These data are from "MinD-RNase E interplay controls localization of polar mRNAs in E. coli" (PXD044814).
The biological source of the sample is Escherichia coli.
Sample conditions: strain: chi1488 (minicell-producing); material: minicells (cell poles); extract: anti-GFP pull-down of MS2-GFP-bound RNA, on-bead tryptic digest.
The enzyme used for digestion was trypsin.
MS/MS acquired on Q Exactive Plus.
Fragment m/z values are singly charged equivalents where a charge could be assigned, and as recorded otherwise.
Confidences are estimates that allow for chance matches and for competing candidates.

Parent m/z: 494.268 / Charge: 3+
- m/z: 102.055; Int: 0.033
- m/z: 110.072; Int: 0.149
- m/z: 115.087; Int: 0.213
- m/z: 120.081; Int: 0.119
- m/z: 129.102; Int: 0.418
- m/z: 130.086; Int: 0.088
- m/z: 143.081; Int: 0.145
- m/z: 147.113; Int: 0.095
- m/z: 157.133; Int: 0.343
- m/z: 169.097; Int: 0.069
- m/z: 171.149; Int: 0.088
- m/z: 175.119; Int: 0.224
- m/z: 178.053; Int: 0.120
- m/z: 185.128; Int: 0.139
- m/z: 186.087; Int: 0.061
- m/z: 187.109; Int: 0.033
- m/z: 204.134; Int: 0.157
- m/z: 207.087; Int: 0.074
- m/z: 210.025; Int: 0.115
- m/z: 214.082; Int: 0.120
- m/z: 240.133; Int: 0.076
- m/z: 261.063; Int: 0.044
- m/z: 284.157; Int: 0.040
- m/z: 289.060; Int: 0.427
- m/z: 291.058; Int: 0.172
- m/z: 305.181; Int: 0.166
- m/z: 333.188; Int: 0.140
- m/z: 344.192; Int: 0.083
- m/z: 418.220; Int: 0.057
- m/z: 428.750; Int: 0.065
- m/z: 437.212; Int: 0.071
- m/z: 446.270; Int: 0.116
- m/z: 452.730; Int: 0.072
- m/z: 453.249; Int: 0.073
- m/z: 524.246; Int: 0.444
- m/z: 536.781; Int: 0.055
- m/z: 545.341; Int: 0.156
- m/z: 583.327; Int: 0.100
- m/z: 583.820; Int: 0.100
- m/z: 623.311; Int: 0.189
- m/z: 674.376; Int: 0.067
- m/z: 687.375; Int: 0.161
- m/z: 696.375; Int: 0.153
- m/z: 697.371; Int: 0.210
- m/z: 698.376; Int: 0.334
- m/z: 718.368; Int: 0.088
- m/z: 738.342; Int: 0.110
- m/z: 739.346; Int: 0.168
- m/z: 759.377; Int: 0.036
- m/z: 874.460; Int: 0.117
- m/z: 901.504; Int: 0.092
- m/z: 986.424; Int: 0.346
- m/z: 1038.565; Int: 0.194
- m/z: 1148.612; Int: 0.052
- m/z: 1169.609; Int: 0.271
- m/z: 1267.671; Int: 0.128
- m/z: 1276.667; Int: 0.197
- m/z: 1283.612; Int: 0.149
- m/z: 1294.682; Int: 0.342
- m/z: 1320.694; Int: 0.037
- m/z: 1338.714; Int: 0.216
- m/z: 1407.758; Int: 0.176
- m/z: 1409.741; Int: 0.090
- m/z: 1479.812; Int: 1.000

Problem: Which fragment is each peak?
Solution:
102.06 E immonium
110.07 H immonium
115.09 a2
143.08 b2
175.12 y1
333.19 y3
446.27 y4
545.34 y5
583.82 y10++
674.38 y6
696.38 y13-H2O++
901.50 y8
1038.57 y9
1148.61 b11
1267.67 y11
1320.69 y12-H2O
1338.71 y12
1409.74 y13

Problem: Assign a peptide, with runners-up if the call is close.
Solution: AAATQHNLEVLASR (0.99)

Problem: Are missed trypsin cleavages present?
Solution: It has none.